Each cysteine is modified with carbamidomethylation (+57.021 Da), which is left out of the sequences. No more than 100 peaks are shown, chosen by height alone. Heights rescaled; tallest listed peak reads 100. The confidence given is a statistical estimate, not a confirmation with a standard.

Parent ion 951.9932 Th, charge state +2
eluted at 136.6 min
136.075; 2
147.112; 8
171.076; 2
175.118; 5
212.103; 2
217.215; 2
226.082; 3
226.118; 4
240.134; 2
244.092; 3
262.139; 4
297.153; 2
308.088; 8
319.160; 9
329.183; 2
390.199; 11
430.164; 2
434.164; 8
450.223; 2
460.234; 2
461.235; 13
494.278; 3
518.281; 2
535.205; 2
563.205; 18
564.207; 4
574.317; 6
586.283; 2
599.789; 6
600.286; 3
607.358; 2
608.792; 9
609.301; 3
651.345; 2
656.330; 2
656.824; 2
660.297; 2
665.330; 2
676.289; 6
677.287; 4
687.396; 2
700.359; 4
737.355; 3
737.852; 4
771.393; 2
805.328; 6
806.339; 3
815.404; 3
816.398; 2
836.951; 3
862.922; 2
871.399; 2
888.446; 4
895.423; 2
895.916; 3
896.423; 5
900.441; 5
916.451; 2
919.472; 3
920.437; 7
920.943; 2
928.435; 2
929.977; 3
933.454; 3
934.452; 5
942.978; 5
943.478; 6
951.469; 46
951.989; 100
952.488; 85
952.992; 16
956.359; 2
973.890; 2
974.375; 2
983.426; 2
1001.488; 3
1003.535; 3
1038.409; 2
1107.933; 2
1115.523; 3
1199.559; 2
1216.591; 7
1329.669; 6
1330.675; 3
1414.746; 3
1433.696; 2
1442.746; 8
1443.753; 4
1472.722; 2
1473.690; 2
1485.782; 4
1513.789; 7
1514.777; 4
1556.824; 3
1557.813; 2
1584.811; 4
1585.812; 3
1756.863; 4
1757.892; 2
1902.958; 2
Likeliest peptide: ARELTEAETNTLLAAGDK (very high, 99%)
Modifications: none
Intensity explained: 62%
Bonds covered: 13 of 17
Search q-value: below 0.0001
Protein: Parvalbumin (pvalb5, Q804V9)
Residues: 75-92
Marked peaks: 147.112 y1 | 244.092 internal-AGD | 262.139 y2 | 319.160 y3 | 329.183 internal-NTL | 390.199 y4 | 461.235 y5 | 574.317 y6 | 599.789 b11-H2O++ | 600.286 b11-H2O++ isotope | 608.792 b11++ | 656.330 b12-H2O++ | 656.824 b12-NH3++ | 665.330 b12++ | 687.396 y7 | 700.359 b6 | 771.393 b7 | 900.441 b8 | 942.978 parent-H2O++ | 943.478 parent-H2O++ isotope | 951.989 parent++ | 952.488 parent++ isotope | 952.992 parent++ 2nd isotope | 1001.488 b9 | 1003.535 y10 | 1115.523 b10 | 1199.559 b11-NH3 | 1216.591 b11 | 1329.669 b12 | 1330.675 b12 isotope | 1414.746 a13 | 1433.696 y14 | 1442.746 b13 | 1443.753 b13 isotope | 1485.782 a14 | 1513.789 b14 | 1556.824 a15 | 1584.811 b15 | 1585.812 b15 isotope | 1756.863 b17 | 1902.958 parent

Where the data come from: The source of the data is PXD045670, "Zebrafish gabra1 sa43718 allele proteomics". Taxonomy: Danio rerio. Sample conditions: material: whole brain homogenate. Proteolysis: trypsin. Data were collected on Q Exactive.